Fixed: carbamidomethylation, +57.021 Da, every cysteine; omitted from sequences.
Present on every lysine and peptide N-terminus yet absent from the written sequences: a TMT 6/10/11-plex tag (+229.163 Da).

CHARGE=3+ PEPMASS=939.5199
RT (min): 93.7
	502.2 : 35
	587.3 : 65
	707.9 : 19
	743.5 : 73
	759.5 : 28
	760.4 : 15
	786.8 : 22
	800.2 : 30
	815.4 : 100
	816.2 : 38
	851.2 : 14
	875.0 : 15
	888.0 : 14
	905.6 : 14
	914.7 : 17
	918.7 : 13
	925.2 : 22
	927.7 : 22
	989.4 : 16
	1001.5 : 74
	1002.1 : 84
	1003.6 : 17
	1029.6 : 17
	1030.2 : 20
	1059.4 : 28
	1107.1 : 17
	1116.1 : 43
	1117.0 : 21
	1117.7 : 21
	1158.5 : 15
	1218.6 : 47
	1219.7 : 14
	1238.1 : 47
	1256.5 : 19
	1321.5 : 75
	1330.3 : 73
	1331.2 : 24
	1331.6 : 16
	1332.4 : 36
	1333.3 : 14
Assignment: LEDIDKQNALTQTEQETLIR (confidence 99%)
Molecular formula: C115[13C]8H208N30[15N]2O42; Error: +1.6 ppm; Cleavages seen: 12 of 19; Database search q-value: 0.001; Measured neutral mass: 2815.538 Da
Fragment ions:
- y4, 502.2
- y6 +QE, 759.5
- y8 +TE, 989.4
- y9 +Q, 1117.7
- y10 +T, 1218.6
- y11 +L, 1331.6
- y15++, 1001.5
- y16++ +D, 1059.4
- y19++ +EDI, 1238.1
- b3 +LED, 587.3
- b5 +ID, 815.4
- b8++ +KQN, 707.9
- b9++ +A, 743.5
- b10++ +L, 800.2
- b12++ +TQ, 914.7
- b14++ +TE, 1029.6
- b16++ +QE, 1158.5
- b19++ +TLI, 1321.5
- b12-H2O++, 905.6
- y6 isotope, 760.4
- b5 isotope, 816.2
- y10 isotope, 1219.7

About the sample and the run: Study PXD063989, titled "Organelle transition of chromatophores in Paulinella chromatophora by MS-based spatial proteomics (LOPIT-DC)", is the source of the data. Sample from Paulinella chromatophora. Conditions of this sample: material: cells; channels: 10 differential centrifugation fractions plus whole cell lysate. The protease here was trypsin. Fragment spectra were generated by CID and measured on Orbitrap Fusion Lumos. The fragment scans are low resolution (about ±0.5 m/z).